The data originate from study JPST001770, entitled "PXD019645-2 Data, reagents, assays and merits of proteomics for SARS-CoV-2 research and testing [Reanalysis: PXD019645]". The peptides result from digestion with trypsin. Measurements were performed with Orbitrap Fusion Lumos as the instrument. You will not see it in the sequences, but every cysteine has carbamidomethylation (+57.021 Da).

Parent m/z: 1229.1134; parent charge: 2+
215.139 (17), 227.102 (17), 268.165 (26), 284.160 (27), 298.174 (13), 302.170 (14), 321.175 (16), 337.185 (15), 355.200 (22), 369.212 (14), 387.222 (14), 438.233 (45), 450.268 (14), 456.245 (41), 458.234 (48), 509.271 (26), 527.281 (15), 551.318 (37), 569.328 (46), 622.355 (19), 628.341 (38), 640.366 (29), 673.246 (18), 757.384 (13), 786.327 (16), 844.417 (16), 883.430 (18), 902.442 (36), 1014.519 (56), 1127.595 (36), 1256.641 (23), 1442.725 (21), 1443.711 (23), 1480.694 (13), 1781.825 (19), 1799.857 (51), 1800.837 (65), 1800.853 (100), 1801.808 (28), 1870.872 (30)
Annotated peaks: y3 +SSK 321.175, y4 +H 458.234, y6 +GI 628.341, y7 +E 757.384, y8 +S 844.417, y10 +LG 1014.519, y11 +L 1127.595, y12 +E 1256.641, y14 +GE 1442.725, y17 +PEM 1799.857, y18 +A 1870.872, b4 387.222, b14 1443.711, y9-H2O 883.430, y17-H2O 1781.825, b3-H2O 268.165, b4-H2O 369.212, b5-H2O 456.245, b6-H2O 569.328, b7-H2O 640.366, int(TL) 215.139, int(PE) 227.102, int(LTS-H2O) 284.160, int(LTS) 302.170, int(PEMGEE) 673.246, y17 isotope 1800.853
Suggested sequence: ATLTSLAPEMGEELLGSEGIHSSK - very high
Modifications: none | Chemical formula: C104H173N27O39S | Monoisotopic mass: 2456.2105 Da | Precursor error: +0.7 ppm | Bond coverage: 12 of 23 | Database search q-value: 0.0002 | Observed mass: 2456.212 Da | Residues whose order the peaks leave open: A1-T4, S5-L6, P8-M10, G11-E12, L15-G16, G19-I20, S22-K24